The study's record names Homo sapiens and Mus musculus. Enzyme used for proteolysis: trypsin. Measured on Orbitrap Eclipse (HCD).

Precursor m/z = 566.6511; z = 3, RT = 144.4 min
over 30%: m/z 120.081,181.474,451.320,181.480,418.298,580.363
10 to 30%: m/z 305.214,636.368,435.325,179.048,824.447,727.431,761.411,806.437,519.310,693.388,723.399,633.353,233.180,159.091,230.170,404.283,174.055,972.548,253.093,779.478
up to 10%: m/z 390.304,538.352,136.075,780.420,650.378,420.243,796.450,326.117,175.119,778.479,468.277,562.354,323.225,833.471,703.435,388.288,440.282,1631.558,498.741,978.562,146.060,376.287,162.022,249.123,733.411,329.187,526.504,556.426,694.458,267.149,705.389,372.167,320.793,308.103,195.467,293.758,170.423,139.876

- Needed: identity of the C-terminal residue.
  That is lysine (K).

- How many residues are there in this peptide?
  Residues: 8.

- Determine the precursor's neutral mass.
  Take the m/z, subtract 1.00728, multiply what remains by 3, and you get 1696.931 Da.

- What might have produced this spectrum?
  (tmtpro)-LW(diox)STFFEK(tmtpro)
Est. probability: 90%

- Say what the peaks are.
  * 120.081 = immonium F
* 159.091 = immonium W
* 305.214 = tag ion
* 390.304 = a1
* 418.298 = b1
* 451.320 = y1
* 562.354 = y2-H2O
* 580.363 = y2
* 636.368 = b2
* 705.389 = b3-H2O
* 723.399 = b3
* 727.431 = y3
* 796.450 = a4
* 806.437 = b4-H2O
* 824.447 = b4

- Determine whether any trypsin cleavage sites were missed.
  It has none.